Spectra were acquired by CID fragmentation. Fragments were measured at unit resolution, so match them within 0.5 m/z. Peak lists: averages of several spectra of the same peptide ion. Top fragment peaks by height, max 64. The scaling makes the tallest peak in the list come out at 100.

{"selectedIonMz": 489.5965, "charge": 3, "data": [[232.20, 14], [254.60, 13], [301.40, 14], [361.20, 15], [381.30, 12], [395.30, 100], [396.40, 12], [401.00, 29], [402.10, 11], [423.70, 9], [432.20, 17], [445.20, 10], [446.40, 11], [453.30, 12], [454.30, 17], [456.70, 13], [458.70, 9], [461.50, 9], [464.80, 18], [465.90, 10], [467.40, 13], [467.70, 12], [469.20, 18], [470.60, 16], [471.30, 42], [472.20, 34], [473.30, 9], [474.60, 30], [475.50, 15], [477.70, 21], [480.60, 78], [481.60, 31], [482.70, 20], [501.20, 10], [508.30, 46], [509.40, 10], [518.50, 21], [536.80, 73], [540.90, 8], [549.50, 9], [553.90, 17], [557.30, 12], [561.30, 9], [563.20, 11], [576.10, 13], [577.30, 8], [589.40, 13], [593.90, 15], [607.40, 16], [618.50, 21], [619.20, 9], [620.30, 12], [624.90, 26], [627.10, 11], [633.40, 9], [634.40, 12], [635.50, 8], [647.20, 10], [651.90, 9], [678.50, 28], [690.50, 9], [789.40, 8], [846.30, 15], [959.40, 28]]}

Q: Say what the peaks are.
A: 395.30 y3 or b9(2+); 480.60 b11(2+); 536.80 b12(2+); 508.30 y4; 471.30 b11-H2O(2+) or b6-H2O; 678.50 y6; 959.40 b11; 624.90 y13(2+); 618.50 b13(2+); 518.50 y10(2+); 432.20 b5; 553.90 y11(2+); 846.30 b10; 361.20 b4; 232.20 y2; 589.40 y12(2+); 446.40 y8(2+); 509.40 y4+i; 423.70 b10(2+); 789.40 b9

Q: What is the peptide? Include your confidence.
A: {"AFAAAGSNVGLLYGR": "99%"}

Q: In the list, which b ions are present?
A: b4, b5, b9, b10, b11, b12 and b13.